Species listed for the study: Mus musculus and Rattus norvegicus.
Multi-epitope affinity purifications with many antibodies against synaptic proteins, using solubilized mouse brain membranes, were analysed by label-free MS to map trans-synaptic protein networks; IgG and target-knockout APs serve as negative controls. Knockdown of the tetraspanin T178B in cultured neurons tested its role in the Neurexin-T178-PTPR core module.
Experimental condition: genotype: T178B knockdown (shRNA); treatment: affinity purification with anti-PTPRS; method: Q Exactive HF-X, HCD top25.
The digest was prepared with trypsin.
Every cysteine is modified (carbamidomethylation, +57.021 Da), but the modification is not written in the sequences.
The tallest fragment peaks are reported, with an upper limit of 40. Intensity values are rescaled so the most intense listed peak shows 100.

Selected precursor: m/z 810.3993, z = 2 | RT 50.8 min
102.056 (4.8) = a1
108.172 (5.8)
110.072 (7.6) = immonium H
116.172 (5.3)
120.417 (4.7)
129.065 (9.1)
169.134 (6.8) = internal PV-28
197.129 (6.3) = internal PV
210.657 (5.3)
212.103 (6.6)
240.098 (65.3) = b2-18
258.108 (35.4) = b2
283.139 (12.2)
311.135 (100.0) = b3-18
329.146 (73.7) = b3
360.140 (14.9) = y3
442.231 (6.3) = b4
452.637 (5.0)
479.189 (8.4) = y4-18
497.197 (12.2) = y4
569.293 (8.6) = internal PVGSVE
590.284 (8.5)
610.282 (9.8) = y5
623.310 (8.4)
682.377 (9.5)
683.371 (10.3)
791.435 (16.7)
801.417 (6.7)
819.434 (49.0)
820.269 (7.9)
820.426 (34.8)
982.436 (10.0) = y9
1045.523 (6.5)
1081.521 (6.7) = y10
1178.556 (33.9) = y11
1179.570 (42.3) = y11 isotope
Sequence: EQALPVGSVELHPED
Posterior probability: 99%
Mods: none | Monoisotopic mass: 1618.7839 Da | Precursor error: +0.1 ppm | Matched intensity: 68% | Cleavages seen: 8 of 14 | Measured neutral mass: 1618.784 Da